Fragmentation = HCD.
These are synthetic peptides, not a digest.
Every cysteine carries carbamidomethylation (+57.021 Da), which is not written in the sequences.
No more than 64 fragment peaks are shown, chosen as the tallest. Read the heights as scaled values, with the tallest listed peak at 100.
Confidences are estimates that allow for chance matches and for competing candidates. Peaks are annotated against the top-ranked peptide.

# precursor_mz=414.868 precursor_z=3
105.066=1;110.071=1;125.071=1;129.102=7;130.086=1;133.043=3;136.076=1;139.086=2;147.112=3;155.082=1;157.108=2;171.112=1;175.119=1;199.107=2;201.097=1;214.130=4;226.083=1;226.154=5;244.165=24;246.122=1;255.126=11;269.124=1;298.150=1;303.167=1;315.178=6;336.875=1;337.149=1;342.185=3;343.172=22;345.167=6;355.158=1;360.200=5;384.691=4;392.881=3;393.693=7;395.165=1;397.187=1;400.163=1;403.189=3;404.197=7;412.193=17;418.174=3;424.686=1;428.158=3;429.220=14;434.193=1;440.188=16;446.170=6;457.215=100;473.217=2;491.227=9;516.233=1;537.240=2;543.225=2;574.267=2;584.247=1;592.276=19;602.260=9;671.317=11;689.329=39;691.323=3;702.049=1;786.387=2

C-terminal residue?
Lysine, symbol K.

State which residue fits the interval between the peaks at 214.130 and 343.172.
A residue mass of 129.043, that of glutamate (E), matches the observed gap of 129.042.

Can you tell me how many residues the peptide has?
Peptide length = 11 residues.

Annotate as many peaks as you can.
  147.112 y1
  244.165 y2
  404.197 y3
  491.227 y4
  592.276 y5
  689.329 y6
  345.167 y6++
  786.387 y7
  393.693 y7++
  214.130 b2
  343.172 b3
  457.215 b4
  129.102 y1-H2O
  130.086 y1-NH3
  226.154 y2-H2O
  473.217 y4-H2O
  574.267 y5-H2O
  671.317 y6-H2O
  384.691 y7-H2O++
  440.188 b4-NH3
  537.240 b5-NH3
  269.124 b5-NH3++
  315.178 a3
  429.220 a4
  171.112 internal-PT-CO
  199.107 internal-PT
  446.170 internal-PTSC
  543.225 internal-PPTSC
  133.043 Imm-C(cam)

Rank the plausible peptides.
  RGENPPTSCPK (confidence 99%)

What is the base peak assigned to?
m/z 457.215 represents b4, namely the first 4 residues (RGEN), charge 1+.